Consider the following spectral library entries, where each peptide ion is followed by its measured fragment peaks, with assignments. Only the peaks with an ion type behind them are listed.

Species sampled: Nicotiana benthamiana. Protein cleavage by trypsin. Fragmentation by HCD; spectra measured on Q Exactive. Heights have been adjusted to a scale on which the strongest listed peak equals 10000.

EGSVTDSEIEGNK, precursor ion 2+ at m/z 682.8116
169.0598	575 <b2-H2O>
187.0715	654 <b2>
201.1227	656 <int(VT)>
217.0811	500 <int(TD)>
256.0922	2779 <b3-H2O>
261.1536	610 <y2>
274.1043	1711 <b3>
318.1780	2161 <y3>
345.1775	646 <y6++>
355.1610	1268 <b4-H2O>
447.2207	2100 <y4>
456.2106	1521 <b5-H2O>
560.3021	1565 <y5>
776.3784	2927 <y7>
891.4030	5203 <y8>
974.4386	1172 <y9-H2O>
992.4518	10000 <y9>
1091.5215	1025 <y10>
Probability correct: 99%

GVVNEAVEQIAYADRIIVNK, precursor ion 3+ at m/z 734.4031
157.0967	6969 <b2>
256.1653	4374 <b3>
261.1544	8160 <y2>
315.1284	3273 <int(NEA)>
343.1612	3850 <int(VNE)>
360.2248	3280 <y3>
414.1979	2522 <int(VNEA)>
702.4011	2262 <y12++>
766.9219	7970 <y13++>
816.4593	5426 <y14++>
816.9603	8491 <y14++ 13C>
851.9824	7706 <y15++>
916.4978	4912 <y16++>
973.5235	6786 <y17++>
1023.0637	4120 <y18++>
1091.6168	4273 <y9>
1162.6548	10000 <y10>
1275.7379	2569 <y11>
Probability correct: 99%

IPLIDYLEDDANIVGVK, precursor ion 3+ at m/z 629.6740
183.1486	2126 <a2>
186.0874	2370 <int(AN)>
201.1230	4321 <int(ID-CO)>
211.1435	4967 <b2>
229.1188	4748 <int(ID)>
245.0765	1828 <int(ED)>
303.2039	7398 <y3>
324.2267	3006 <b3>
402.2710	4650 <y4>
437.3161	1663 <b4>
515.3558	3612 <y5>
552.3395	5411 <b5>
602.3164	5512 <int(PLIDY)>
687.4084	3884 <a6>
700.4301	4341 <y7>
715.3992	10000 <b6>
815.4624	2699 <y8>
828.4886	1932 <b7>
930.4929	6455 <y9>
1041.5331	1979 <y10-H2O>
1059.5356	4358 <y10>
Probability correct: 99%